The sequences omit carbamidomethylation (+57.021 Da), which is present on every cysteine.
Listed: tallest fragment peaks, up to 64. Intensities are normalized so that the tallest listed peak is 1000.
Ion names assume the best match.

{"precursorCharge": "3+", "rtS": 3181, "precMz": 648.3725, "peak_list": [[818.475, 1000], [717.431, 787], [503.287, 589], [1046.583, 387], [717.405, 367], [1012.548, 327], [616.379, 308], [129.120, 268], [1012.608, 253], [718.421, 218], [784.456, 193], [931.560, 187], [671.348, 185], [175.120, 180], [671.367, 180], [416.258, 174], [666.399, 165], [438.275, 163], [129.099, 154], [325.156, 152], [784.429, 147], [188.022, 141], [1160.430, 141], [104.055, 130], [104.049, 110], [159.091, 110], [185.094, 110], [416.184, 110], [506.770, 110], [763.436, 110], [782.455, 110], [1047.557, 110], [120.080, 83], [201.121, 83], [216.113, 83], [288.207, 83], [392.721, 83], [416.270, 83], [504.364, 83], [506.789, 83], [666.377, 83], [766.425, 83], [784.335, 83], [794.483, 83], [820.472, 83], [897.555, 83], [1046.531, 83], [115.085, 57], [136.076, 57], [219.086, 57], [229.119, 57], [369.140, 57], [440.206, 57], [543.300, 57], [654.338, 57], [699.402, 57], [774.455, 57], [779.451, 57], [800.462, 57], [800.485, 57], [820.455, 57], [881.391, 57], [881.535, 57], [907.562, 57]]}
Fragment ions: y7 (818.48), y6 (717.43), y4 (503.29), y9 (1046.58), b9 (1012.55), y5 (616.38), y8 (931.56), b6 (671.35), y1 (175.12), y3 (416.26), internal PVQL (438.28), b7 (784.43), Imm-M (104.06), b9^2 (506.77), internal LS (201.12), y2 (288.21), b7^2 (392.72), internal PVQLLD (666.38), b7-H2O (766.43), b8 (897.56), b2 (219.09), internal LD (229.12), b5 (543.30), b6-NH3 (654.34), y6-H2O (699.40), y7-H2O (800.46)
What it could be:
#1 MSKPVQLLDITTLSQLR	99%
Theoretical neutral mass: 1942.0921 Da
Bond coverage: 13 of 16
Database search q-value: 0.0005
Neutral mass: 1942.096 Da

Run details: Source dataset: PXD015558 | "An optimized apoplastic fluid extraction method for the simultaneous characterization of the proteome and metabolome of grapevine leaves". This one is from Vitis vinifera. Apoplastic fluid from vacuum-infiltrated leaves; proteins precipitated with ammonium acetate in methanol, separated by 1D gel into two fractions, in-gel trypsin digestion; nanoLC425 Eksigent coupled to a TripleTOF 6600, search against NCBI Vitis vinifera. The sample: material: leaf apoplastic fluid; extract: apoplastic proteins, methanol/ammonium acetate precipitated, in-gel trypsin digest. Protease for the digest: trypsin. Tandem mass spectra were obtained on TripleTOF 6600.